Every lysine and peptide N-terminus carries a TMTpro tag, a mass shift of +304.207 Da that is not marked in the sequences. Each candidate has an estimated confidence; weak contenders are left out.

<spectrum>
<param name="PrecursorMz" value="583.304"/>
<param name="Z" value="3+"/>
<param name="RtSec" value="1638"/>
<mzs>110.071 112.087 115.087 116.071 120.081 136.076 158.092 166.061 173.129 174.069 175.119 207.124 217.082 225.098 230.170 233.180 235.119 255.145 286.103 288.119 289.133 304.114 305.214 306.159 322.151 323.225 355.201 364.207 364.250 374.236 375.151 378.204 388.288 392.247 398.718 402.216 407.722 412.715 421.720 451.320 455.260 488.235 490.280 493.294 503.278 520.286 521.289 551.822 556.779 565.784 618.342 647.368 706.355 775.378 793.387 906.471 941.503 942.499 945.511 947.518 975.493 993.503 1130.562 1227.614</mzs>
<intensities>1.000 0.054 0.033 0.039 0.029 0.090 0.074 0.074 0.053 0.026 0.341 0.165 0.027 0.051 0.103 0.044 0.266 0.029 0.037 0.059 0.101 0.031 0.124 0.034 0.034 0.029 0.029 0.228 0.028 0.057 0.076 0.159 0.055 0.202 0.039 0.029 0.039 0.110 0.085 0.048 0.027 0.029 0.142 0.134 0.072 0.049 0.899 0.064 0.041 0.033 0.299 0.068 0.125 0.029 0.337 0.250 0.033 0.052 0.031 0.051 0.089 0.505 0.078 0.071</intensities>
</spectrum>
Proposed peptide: SEPHSLSSEALMR (confidence 0.99)
Modified residues: only the fixed ones | Molecular formula: C67[13C]7H123N19[15N]2O25S | Monoisotopic mass: 1746.8895 Da | Matched intensity: 81% | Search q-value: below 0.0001 | Protein's organism: Homo sapiens | Observed mass: 1746.890 Da
Labelled peaks:
175.119	y1
306.159	y2
490.280	y4
706.355	y6
793.387	y7
906.471	y8
993.503	y9
1130.562	y10
565.784	y10++
1227.614	y11
392.247	b1
521.289	b2
618.342	b3
378.204	b4++
421.720	b5++
158.092	y1-NH3
289.133	y2-NH3
402.216	y3-NH3
775.378	y7-H2O
975.493	y9-H2O
556.779	y10-H2O++
503.278	b2-H2O
412.715	b5-H2O++
364.250	a1
493.294	a2
207.124	int(PH-CO)
217.082	int(SE)
225.098	int(HS)
235.119	int(PH)
286.103	int(SSE-H2O)
288.119	int(SEA)
304.114	int(SSE)
322.151	int(PHS)
375.151	int(SSEA)
110.071	imm. H
112.087	imm. R-NH3
305.214	whole tag

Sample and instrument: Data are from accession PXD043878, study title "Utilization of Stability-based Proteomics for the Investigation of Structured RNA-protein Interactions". Material from Homo sapiens was analysed. LNCaP nuclear lysates treated with RNA ligands; SPROX, TPP or triple helix pulldown; iFASP digestion, TMT 16-plex labelling, offline C18 cleanup; LC-MS/MS on Orbitrap Exploris 480. Recorded for this sample: strain: LNCaP; material: nuclear lysate. The proteins underwent trypsin digestion. How were the spectra acquired? On Orbitrap Exploris 480, using HCD.